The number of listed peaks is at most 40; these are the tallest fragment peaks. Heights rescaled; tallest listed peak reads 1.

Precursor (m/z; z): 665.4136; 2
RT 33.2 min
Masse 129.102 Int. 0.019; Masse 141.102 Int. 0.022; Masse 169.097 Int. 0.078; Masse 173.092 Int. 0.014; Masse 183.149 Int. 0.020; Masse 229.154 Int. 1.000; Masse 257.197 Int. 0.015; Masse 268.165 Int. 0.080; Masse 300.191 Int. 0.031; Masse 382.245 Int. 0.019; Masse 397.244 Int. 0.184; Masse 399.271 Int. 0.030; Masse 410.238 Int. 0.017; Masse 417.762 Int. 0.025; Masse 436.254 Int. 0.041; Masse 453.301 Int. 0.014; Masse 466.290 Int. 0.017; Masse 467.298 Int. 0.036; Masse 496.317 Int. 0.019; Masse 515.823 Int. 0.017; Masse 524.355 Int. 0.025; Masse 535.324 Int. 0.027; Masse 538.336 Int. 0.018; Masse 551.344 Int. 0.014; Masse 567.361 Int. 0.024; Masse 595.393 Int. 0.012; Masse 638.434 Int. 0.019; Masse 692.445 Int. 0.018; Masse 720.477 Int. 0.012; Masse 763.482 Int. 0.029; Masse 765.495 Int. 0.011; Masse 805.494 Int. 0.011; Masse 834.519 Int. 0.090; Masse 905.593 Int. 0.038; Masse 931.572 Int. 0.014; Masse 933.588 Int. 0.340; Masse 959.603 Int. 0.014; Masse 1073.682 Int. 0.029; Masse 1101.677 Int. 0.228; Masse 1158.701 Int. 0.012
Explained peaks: 229.154: y2+, 300.191: y3+, 397.244: y4+, 257.197: b2+, 399.271: b4+, 567.361: b6+, 763.482: b8+, 382.245: b8++, 834.519: b9+, 417.762: b9++, 933.588: b10+, 467.298: b10++, 515.823: b11++, 1101.677: b12+, 551.344: b12++, 905.593: a10+, 1073.682: a12+, 141.102: AP-CO internal, 169.097: AP internal, 268.165: PAV internal, 436.254: PAVPA internal, 535.324: PAVPAV internal
Proposed peptide: KKAAPAVPAVPAPI (fairly high)
Mods: none | Theoretical neutral mass: 1328.8180 Da | Matched intensity: 89% | Precursor neutral mass: 1328.813 Da | Stretches of unproven order: P5-A6, V7-P8, P13-I14

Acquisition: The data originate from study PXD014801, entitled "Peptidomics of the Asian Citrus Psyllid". Organism: Diaphorina citri. Keep in mind that nobody digested this sample with a protease before measuring it. The experiment used Orbitrap Fusion Lumos as its mass spectrometer.